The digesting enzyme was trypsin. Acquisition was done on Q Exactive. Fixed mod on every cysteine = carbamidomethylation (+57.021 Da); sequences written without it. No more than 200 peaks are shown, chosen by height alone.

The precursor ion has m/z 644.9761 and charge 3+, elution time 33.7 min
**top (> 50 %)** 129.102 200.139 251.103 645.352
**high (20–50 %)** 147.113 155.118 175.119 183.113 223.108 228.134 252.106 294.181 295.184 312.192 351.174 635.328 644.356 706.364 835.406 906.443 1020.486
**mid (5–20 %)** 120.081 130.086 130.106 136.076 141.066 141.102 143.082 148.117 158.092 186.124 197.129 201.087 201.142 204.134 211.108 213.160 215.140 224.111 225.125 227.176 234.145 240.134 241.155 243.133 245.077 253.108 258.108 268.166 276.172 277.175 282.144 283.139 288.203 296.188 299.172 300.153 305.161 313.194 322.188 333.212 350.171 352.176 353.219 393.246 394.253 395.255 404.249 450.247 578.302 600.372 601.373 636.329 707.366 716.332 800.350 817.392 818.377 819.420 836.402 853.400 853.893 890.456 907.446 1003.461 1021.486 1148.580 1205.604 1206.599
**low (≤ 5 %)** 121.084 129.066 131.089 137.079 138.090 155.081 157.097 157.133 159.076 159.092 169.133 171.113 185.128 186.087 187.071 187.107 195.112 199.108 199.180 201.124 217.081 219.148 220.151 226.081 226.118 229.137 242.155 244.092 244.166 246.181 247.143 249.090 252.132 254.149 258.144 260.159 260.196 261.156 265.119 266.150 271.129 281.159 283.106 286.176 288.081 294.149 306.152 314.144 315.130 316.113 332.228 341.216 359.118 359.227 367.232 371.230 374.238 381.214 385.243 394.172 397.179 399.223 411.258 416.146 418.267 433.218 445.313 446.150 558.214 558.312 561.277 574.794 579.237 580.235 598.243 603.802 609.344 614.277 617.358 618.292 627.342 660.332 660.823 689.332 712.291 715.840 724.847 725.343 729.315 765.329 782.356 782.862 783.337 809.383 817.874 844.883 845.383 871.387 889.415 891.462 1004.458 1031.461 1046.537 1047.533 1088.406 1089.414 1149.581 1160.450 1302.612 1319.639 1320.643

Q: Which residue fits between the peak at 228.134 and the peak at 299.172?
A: A residue mass of 71.037, that of alanine (A), matches the observed gap of 71.038.

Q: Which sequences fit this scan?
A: {"NLAADENGKNAEAGQGAFR": 0.99}

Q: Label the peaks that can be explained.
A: 120.081 is imm. F, 121.084 is imm. F M+1, 129.066 is internal AG, 143.082 is internal AA, 157.133 is internal LA-28, 158.092 is y1-17, 159.076 is internal AD-28, 175.119 is y1, 185.128 is internal LA, 186.087 is internal NA, 186.124 is internal GK, 187.071 is internal AD, 200.139 is a2, 201.087 is internal AE, 201.142 is a2 M+1, 211.108 is b2-17, 217.081 is internal DE-28, 226.081 is internal EN-18, 228.134 is b2, 229.137 is b2 M+1, 244.092 is internal EN, 245.077 is internal DE, 258.108 is internal AAD, 281.159 is b3-18, 282.144 is b3-17, 299.172 is b3, 305.161 is y2-17, 314.144 is internal AGQG, 315.130 is internal NAE, 316.113 is internal ADE, 322.188 is y2, 359.118 is internal DEN, 433.218 is y4-17, 450.247 is y4, 561.277 is y5-17, 574.794 is y11^2, 578.302 is y5, 614.277 is b6, 635.328 is y6, 636.329 is y6 M+1, 660.332 is y13^2, 689.332 is y7-17, 706.364 is y7, 707.366 is y7 M+1, 715.840 is y14-18^2, 716.332 is y14-17^2, 724.847 is y14^2, 725.343 is y14^2 M+1, 782.356 is y15^2, 782.862 is y15^2 M+1, 817.392 is y8-18, 817.874 is y16^2, 818.377 is y8-17, 835.406 is y8, 844.883 is y17-17^2, 845.383 is y17-17^2 M+1, 853.400 is y17^2, 871.387 is b18-17^2, 889.415 is y9-17, 906.443 is y9, 907.446 is y9 M+1, 1003.461 is y10-17, 1004.458 is y10-17 M+1, 1020.486 is y10, 1021.486 is y10 M+1, 1148.580 is y11, 1149.581 is y11 M+1, 1205.604 is y12, 1206.599 is y12 M+1, 1302.612 is y13-17, 1319.639 is y13, 1320.643 is y13 M+1
Likely also present: ELGVASDGDLKGK, 2+, precursor 644.84. Ions: 147.113 is y1, 204.134 is y2, 243.133 is b2, 332.228 is y3, 399.223 is b4, 445.313 is y4, 617.358 is y6, 819.420 is y8, 890.456 is y9